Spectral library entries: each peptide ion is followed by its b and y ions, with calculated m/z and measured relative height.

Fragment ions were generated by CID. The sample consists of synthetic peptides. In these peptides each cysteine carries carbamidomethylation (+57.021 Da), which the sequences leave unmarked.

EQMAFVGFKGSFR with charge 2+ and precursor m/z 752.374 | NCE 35
258.1085 5 b(2)
322.1874 2 y(2)
371.2057 22 y(6)^2
389.1489 3 b(3)
399.7165 1 y(7)^2
409.2194 3 y(3)
449.2507 5 y(8)^2
460.1860 4 b(4)
466.2408 27 y(4)
519.7575 1 b(9)^2
522.7849 8 y(9)^2
548.2682 2 b(10)^2
558.3035 14 y(10)^2
594.3358 18 y(5)
607.2545 7 b(5)
623.8237 37 y(11)^2
665.3184 1 b(12)^2
687.8530 26 y(12)^2
706.3229 8 b(6)
741.4042 11 y(6)
763.3444 2 b(7)
798.4257 100 y(7)
897.4941 50 y(8)
910.4128 5 b(8)
1038.5077 2 b(9)
1044.5625 44 y(9)
1095.5292 2 b(10)
1115.5996 24 y(10)
1182.5612 1 b(11)
1246.6401 16 y(11)
1329.6296 2 b(12)
1374.6987 1 y(12)

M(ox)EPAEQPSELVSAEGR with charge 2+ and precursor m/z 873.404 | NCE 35
277.0853 1 b(2)
361.1830 2 y(3)
374.1380 1 b(3)
432.2201 2 y(4)
445.1751 2 b(4)
474.2433 1 y(9)^2
519.2521 16 y(5)
574.2177 7 b(5)
586.7990 1 y(11)^2
618.3206 6 y(6)
651.3203 1 y(12)^2
702.2763 18 b(6)
731.4046 6 y(7)
735.3652 100 y(14)^2
799.3291 1 b(7)
799.8865 1 y(15)^2
860.4472 2 y(8)
886.3611 1 b(8)
947.4792 2 y(9)
1015.4037 2 b(9)
1044.5320 66 y(10)
1128.4878 3 b(10)
1172.5906 19 y(11)
1227.5562 8 b(11)
1301.6332 5 y(12)
1314.5883 1 b(12)
1372.6703 1 y(13)
1385.6254 1 b(13)
1469.7230 10 y(14)
1514.6680 2 b(14)
1571.6893 1 b(15)
1598.7656 1 y(15)

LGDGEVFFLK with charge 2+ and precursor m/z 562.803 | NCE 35
171.1128 6 b(2)
260.1969 8 y(2)
286.1397 14 b(3)
327.2047 2 y(5)^2
343.1612 4 b(4)
407.2653 22 y(3)
420.2367 1 y(7)^2
472.2038 16 b(5)
477.7502 19 y(8)^2
506.2609 5 y(9)^2
554.3337 100 y(4)
571.2722 5 b(6)
653.4021 50 y(5)
718.3406 8 b(7)
782.4447 15 y(6)
839.4662 34 y(7)
865.4091 9 b(8)
954.4931 62 y(8)
978.4931 17 b(9)
1011.5146 42 y(9)